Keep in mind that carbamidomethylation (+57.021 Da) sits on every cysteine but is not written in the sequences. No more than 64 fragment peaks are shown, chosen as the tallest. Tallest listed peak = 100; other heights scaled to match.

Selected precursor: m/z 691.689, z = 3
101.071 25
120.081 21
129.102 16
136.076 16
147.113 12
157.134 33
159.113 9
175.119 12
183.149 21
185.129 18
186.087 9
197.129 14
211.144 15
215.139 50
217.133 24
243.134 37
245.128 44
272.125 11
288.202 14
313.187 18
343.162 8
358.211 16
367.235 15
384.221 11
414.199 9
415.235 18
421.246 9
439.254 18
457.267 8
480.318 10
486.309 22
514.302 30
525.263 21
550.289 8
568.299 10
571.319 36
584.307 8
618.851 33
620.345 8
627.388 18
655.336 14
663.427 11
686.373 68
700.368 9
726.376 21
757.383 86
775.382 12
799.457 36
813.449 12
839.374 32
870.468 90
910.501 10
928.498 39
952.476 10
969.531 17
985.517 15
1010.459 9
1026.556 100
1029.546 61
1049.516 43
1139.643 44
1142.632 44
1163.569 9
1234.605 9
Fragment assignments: 101.071 [imm Q] | 129.102 [y1-H2O+] | 147.113 [y1+] | 157.134 [a2+] | 185.129 [b2+] | 313.187 [b3+] | 384.221 [b4+] | 525.263 [y9++] | 584.307 [b6+] | 655.336 [b7+] | 726.376 [b8+] | 775.382 [y7-CH4SO+] | 839.374 [y7+] | 910.501 [b10+] | 952.476 [y8+] | 985.517 [y9-CH4SO+] | 1049.516 [y9+] | 1163.569 [y10+] | 1234.605 [y11+]
Top candidate: ALQAAEAAIANPLLDETSM[Oxidation]K (99%)
Modifications: oxidation on M19
Intensity explained: 22%
Bond coverage: 12 of 19
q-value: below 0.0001

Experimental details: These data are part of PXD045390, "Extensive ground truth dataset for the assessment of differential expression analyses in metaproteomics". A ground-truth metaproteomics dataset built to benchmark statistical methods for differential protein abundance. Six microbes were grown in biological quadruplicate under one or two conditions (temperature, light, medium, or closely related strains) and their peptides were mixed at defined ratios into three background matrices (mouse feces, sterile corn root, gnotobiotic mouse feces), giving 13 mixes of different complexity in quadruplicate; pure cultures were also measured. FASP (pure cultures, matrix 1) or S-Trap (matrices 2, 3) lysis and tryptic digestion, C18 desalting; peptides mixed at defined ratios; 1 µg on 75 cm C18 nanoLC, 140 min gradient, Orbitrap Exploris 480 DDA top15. The sample was digested using trypsin. Note that the data were acquired on Orbitrap Exploris 480 with HCD fragmentation.